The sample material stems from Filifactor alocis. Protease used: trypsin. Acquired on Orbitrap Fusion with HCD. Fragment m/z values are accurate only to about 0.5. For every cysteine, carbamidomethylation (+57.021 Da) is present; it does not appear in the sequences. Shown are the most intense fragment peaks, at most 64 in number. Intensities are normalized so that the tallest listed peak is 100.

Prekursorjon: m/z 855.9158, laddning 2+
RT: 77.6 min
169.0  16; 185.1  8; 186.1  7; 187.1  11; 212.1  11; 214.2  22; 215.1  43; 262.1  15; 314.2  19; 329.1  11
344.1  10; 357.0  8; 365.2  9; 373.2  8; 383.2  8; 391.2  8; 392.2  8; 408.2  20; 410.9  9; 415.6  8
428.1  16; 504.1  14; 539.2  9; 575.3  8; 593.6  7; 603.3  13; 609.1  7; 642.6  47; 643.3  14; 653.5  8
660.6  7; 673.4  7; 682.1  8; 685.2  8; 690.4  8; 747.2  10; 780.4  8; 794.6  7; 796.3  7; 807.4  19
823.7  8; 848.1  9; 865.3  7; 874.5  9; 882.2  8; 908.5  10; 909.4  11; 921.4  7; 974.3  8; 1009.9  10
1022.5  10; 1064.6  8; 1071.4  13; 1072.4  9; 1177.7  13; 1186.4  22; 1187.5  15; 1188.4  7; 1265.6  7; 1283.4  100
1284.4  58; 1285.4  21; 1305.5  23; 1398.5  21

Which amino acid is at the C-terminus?
K, that is, lysine.

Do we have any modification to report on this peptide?
No modification to report.

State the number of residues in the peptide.
Residues: 15.

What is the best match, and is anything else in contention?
{"VDVNPDYTGFVIEDK": 0.99}

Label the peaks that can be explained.
262.1 y2, 391.2 y3, 504.1 y4, 603.3 y5, 807.4 y7, 908.5 y8, 1071.4 y9, 1186.4 y10, 593.6 y10 2+, 1283.4 y11, 642.6 y11 2+, 215.1 b2, 314.2 b3, 428.1 b4, 373.2 y3-H2O, 1265.6 y11-H2O, 690.4 y12-H2O 2+, 410.9 b4-NH3, 187.1 a2, 1072.4 y9 isotope, 1187.5 y10 isotope, 1284.4 y11 isotope

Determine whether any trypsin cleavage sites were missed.
None present.

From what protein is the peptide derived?
Hypoxanthine phosphoribosyltransferase (hpt, D6GR34), residues 138 to 152.